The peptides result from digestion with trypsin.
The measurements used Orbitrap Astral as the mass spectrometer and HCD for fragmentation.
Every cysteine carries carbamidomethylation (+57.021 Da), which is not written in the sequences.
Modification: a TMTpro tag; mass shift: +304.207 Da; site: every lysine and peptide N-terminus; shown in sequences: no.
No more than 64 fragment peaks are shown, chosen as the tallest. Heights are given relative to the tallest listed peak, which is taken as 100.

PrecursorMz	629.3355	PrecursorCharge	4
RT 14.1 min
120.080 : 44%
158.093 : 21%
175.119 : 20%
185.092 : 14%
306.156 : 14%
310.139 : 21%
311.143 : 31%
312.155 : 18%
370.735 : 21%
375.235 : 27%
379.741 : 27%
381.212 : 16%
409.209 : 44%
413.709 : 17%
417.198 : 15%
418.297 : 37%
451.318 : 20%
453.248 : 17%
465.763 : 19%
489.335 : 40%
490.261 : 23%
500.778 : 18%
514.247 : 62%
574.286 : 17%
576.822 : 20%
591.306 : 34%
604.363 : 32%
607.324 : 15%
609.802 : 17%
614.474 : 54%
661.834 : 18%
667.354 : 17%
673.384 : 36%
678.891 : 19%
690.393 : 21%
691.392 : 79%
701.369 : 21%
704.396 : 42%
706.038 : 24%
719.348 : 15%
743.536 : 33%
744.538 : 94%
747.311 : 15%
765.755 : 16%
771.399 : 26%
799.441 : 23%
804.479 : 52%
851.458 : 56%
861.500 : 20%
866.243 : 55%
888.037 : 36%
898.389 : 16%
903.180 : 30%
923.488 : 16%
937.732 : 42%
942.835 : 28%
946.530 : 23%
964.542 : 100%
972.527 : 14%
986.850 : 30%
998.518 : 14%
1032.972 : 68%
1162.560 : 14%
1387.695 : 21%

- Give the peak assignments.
  175.119 (y1+) | 375.235 (y3+) | 490.261 (y4+) | 591.306 (y5+) | 704.396 (y6+) | 851.458 (y7+) | 964.542 (y8+) | 418.297 (b1+) | 489.335 (b2+) | 604.363 (b3+) | 691.392 (b4+) | 804.479 (b5+) | 861.500 (b6+) | 158.093 (y1-NH3+) | 574.286 (y5-NH3+) | 946.530 (y8-H2O+) | 673.384 (b4-H2O+) | 417.198 (int(TDVT)) | 120.080 (Imm-F)

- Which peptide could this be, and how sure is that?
  IADSIGCSTNNILFLTDVTR
Certainty: confident, 99%

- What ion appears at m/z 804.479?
  The signal at m/z 804.479 corresponds to b5+, namely the first 5 residues (IADSI), charge 1+.

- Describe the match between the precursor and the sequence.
  The mass error is +0.3 ppm, as the calculated m/z is 629.3353.